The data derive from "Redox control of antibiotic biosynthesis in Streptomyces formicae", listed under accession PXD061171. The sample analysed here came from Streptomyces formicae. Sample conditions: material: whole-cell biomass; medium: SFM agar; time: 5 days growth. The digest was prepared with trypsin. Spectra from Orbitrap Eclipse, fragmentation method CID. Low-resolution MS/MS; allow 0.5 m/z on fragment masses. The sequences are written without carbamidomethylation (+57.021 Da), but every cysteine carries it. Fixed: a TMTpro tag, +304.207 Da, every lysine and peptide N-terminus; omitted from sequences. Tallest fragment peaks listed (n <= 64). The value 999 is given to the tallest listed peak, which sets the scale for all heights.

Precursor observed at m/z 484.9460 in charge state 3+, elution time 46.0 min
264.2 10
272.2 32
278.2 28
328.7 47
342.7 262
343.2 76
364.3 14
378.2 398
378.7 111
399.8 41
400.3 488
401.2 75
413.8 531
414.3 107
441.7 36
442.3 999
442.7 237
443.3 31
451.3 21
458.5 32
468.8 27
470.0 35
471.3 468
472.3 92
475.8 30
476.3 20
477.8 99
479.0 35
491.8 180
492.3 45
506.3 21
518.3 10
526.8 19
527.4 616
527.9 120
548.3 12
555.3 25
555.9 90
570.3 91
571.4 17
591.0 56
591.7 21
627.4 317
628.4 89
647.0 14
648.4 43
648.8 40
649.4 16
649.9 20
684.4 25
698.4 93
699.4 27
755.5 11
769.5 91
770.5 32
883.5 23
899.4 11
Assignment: HLEAAGVAGAPR [99%]
Elemental formula: C57[13C]7H106N18[15N]2O18
Monoisotopic mass: 1451.8170 Da
Bond coverage: 10 of 11
Protein match: Aminoglycoside phosphotransferase (KY5_0982c, A0A291Q2K8)
Neutral mass: 1451.816 Da
Residues the ladder does not order: P11-R12
Annotation: 527.4 is a(2) or b(8)^2, 413.8 is b(5)^2, 400.3 is y(4), 471.3 is y(5), 378.2 is b(4)^2, 627.4 is y(7), 342.7 is b(3)^2, 442.7 is b(6)^2, 491.8 is b(7)^2, 414.3 is a(1), 698.4 is y(8), 472.3 is y(5) isotope, 570.3 is y(6), 769.5 is y(9), 555.9 is b(9)^2, 628.4 is y(7) isotope, 343.2 is y(3), 401.2 is y(4) isotope, 272.2 is y(2), 770.5 is y(9) isotope, 278.2 is b(2)^2, 699.4 is y(8) isotope, 555.3 is b(2), 684.4 is b(3), 883.5 is b(6), 506.3 is y(11)^2, 571.4 is y(6) isotope, 755.5 is b(4)